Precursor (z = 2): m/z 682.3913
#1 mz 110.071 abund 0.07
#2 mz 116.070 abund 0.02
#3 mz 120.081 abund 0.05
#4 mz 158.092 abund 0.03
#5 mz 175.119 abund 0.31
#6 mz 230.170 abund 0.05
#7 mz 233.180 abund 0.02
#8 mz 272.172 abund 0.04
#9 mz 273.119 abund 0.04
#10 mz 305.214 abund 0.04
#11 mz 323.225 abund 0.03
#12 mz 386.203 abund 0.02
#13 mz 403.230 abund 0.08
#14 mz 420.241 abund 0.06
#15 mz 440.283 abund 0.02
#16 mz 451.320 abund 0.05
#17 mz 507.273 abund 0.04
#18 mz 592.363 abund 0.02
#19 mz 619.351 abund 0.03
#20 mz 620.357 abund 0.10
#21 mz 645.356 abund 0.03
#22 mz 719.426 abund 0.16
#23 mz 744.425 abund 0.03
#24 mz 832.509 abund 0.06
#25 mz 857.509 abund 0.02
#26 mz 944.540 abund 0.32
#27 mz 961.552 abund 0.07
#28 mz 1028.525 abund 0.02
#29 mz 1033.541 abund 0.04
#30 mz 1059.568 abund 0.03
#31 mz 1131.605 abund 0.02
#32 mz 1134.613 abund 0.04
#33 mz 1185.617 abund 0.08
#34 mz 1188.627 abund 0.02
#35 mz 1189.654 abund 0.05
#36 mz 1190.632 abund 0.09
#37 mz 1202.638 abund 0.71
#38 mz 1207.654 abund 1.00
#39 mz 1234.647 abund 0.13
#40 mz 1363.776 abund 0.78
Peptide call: [TMTpro]-DSIVLELDR, 0.99
Theoretical neutral mass: 1362.7679 Da; Error: +0.1 ppm; Explained intensity: 47%; Cleavages seen: 7 of 8; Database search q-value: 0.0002
Fragment assignments:
158.092,y1-NH3
175.119,y1
273.119,y2-NH3
305.214,whole tag
386.203,y3-NH3
403.230,y3
420.241,b1
507.273,b2
592.363,a3
620.357,b3
645.356,y5
719.426,b4
744.425,y6
832.509,b5
857.509,y7
944.540,y8
961.552,b6
1189.654,b8
1363.776,parent

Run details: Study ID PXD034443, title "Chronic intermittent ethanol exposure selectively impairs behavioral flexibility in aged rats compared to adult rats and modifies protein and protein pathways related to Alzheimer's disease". Sample organism: Rattus norvegicus. Sample conditions: material: hippocampus; time: young adult (8 weeks old at start); tmt mix: ethanol gavage and water gavage rats; fraction: 17. Proteins were digested with trypsin. Instrument for these spectra: Q Exactive HF.